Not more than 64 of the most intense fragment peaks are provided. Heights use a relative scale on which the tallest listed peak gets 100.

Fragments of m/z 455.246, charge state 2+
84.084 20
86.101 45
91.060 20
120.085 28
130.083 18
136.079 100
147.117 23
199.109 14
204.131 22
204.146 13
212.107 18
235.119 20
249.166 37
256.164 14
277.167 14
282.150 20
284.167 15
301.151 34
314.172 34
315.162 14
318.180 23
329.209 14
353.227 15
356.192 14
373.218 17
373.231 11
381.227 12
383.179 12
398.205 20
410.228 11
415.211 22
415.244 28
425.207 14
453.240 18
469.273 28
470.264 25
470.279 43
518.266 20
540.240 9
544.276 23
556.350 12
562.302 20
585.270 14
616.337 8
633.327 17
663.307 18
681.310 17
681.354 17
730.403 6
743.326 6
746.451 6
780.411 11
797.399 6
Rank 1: YLAFPNGK
Posterior probability: 0.90
Elemental formula: C44H64N10O11
Calculated mass: 908.4756 Da
Explained intensity: 22%
Bond coverage: 4 of 7
Observed mass: 908.477 Da
Peak assignments: 204.131 y(2), 318.180 y(3), 562.302 y(5), 633.327 y(6), 301.151 y(3)-NH3, 398.205 y(4)-NH3, 136.079 Imm-Y

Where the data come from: Experimental condition: organism: Helicobacter pylori. Proteins were digested with trypsin.